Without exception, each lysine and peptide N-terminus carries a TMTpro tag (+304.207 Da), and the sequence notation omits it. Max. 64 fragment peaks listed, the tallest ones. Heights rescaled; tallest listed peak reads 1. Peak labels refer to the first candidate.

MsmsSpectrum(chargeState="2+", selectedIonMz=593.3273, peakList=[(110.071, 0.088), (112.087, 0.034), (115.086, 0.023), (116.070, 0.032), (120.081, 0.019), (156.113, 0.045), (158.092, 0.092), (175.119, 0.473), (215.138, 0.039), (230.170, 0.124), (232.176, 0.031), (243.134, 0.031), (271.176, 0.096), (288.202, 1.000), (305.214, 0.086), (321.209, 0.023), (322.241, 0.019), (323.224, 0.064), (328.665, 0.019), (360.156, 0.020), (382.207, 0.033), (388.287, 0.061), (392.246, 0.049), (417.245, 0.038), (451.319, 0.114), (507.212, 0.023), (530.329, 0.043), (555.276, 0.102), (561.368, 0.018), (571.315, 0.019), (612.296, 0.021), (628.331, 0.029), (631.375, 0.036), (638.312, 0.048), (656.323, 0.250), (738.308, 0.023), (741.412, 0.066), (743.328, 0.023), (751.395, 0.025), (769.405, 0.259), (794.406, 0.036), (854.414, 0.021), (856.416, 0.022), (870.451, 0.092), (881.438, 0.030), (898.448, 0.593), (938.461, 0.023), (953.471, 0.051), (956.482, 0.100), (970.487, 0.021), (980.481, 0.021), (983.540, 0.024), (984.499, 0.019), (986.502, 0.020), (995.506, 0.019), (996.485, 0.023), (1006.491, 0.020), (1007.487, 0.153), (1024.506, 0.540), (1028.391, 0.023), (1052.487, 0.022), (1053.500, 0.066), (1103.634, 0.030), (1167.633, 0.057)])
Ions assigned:
ion	m/z
y1 +R	175.119
y2 +I	288.202
y3 +E	417.245
y4 +L	530.329
y5 +T	631.375
y6 +M(+31.99)	794.406
b1 +S	392.246
b2 +M(+31.99)	555.276
b3 +T	656.323
b4 +L	769.405
b5 +E	898.448
y1-17	158.092
y2-17	271.176
b3-18	638.312
b4-18	751.395
a3	628.331
a4	741.412
a5	870.451
int TL	215.138
int LE	243.134
int M(+31.99)TLE	507.212
imm. R-17	112.087
intact tag	305.214
First choice: SM(+31.99)TLEIR
How sure: 0.90
PTMs: dioxidation on M2
Molecular formula: C43[13C]7H89N11[15N]2O17S
Precursor error: +0.4 ppm
Explained intensity: 63%
Bond coverage: 6 of 6
Protein match: Succinate dehydrogenase [ubiquinone] flavoprotein subunit, mitochondrial (Sdha, Q8K2B3)
Position in protein: 346-352
Neutral mass: 1184.640 Da

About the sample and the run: Species: Mus musculus. The sample: strain: C57BL/6J; genotype: wild type; mixed in run: ages 6, 15, 24 and 30 months. Protein cleavage by trypsin. The mass spectrometer used for acquisition was Orbitrap Fusion Lumos.